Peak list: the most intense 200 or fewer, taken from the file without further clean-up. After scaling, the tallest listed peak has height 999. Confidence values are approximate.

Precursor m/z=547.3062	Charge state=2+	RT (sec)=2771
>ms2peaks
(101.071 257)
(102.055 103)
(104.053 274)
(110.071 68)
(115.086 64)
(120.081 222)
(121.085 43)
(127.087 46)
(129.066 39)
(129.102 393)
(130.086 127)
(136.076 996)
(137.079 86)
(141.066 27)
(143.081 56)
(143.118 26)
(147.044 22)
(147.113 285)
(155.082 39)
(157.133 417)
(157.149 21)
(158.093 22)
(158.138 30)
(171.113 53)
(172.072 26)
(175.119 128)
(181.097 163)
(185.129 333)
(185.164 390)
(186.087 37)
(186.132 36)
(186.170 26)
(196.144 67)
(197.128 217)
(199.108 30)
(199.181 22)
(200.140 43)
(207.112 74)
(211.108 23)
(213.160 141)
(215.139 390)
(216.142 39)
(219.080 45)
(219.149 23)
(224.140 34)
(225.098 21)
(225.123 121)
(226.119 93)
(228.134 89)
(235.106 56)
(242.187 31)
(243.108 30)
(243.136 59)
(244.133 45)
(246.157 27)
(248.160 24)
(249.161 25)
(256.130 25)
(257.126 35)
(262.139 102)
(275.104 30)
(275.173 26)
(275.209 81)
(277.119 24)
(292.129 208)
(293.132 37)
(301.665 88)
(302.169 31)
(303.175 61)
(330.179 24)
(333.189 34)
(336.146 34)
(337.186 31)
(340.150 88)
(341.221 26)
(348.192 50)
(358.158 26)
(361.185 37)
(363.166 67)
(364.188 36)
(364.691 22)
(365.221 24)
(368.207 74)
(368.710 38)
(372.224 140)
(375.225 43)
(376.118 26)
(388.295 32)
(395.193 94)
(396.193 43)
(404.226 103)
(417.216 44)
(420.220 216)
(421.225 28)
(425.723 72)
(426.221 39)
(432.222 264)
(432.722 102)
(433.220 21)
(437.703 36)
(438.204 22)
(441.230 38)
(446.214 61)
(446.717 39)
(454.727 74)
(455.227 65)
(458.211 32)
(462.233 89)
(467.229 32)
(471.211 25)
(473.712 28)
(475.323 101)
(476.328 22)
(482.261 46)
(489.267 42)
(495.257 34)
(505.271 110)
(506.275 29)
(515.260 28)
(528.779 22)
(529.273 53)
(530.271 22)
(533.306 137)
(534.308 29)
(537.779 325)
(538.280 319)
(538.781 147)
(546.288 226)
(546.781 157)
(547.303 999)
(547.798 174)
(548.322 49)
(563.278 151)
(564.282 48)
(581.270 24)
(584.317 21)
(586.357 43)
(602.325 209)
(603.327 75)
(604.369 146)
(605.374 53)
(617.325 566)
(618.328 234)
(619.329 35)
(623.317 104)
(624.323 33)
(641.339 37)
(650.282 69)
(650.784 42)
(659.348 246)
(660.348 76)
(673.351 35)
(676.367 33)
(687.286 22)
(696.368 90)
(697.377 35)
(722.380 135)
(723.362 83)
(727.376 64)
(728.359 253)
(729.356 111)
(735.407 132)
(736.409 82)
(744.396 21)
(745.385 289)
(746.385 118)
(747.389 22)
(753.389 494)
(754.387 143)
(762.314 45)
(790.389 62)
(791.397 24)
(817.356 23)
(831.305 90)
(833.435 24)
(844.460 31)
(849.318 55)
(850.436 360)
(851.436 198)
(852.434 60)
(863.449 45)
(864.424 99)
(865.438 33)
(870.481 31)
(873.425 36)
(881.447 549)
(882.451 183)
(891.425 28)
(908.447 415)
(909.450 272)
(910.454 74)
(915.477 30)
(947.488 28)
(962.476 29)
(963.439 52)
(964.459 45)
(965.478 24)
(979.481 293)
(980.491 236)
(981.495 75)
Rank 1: IVQGYISSAR
Match confidence: confident
Mods: none | Molecular formula: C48H80N14O15 | Mass error: +4.6 ppm | Matched intensity: 27% | Bond coverage: 8 of 9 | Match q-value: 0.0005 | Precursor neutral mass: 1092.598 Da
Fragment matches: 175.119 y1, 246.157 y2, 333.189 y3, 420.220 y4, 533.306 y5, 696.368 y6, 753.389 y7, 881.447 y8, 441.230 y8^2, 213.160 b2, 341.221 b3, 158.093 y1-17, 864.424 y8-17, 432.222 y8-18^2, 744.396 b7-17, 185.164 a2, 547.303 precursor^2, 364.188 internal YIS, 462.233 internal QGYI, 101.071 immonium Q, 136.076 immonium Y, 137.079 immonium Y M+1, 186.170 a2 M+1, 421.225 y4 M+1, 432.722 y8-18^2 M+1, 433.220 y8-18^2 M+2, 534.308 y5 M+1, 697.377 y6 M+1, 754.387 y7 M+1, 882.451 y8 M+1
Probable second peptide in the scan: LAYQAGNLDK, 2+, precursor 546.79. Ions: 147.113 y1, 185.129 b2, 262.139 y2, 348.192 b3, 375.225 y3, 489.267 y4, 546.288 y5, 617.325 y6, 745.385 y7, 908.447 y8, 979.481 y9

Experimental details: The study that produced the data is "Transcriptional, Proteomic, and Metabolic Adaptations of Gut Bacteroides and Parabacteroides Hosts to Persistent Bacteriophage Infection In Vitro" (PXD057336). The sample was digested using trypsin. Fragmentation: HCD; instrument: Orbitrap Exploris 480.